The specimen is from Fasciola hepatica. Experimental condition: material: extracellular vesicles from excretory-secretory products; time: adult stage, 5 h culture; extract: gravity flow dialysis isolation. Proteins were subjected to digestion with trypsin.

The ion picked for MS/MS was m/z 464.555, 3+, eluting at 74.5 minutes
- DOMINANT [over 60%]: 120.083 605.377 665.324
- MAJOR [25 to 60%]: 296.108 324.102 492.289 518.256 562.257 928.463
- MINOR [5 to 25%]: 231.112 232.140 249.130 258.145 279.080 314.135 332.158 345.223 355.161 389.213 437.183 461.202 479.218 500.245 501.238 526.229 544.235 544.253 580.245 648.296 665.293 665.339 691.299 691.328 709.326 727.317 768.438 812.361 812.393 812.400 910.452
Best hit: FTETTFFENQK
Estimated confidence: high
Also possible: -
Chemical formula: C64H90N14O21
Calculated mass: 1390.6405 Da
Share of listed intensity explained: 34%
Bond coverage: 4 of 10
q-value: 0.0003
Organism: Fasciola hepatica
Measured neutral mass: 1390.643 Da
Peak annotations: 120.083 imm F, 231.112 b2-H2O, 258.145 y2-NH3, 389.213 y3, 461.202 b4-H2O, 500.245 y4-H2O, 518.256 y4, 648.296 y5-NH3, 665.324 y5, 812.393 y6
Probable co-eluting peptide: C[+57.0215]YIFIGR (2+), giving 232.140 y2, 324.102 b2, 345.223 y3, 437.183 b3, 492.289 y4, 605.377 y5, 768.438 y6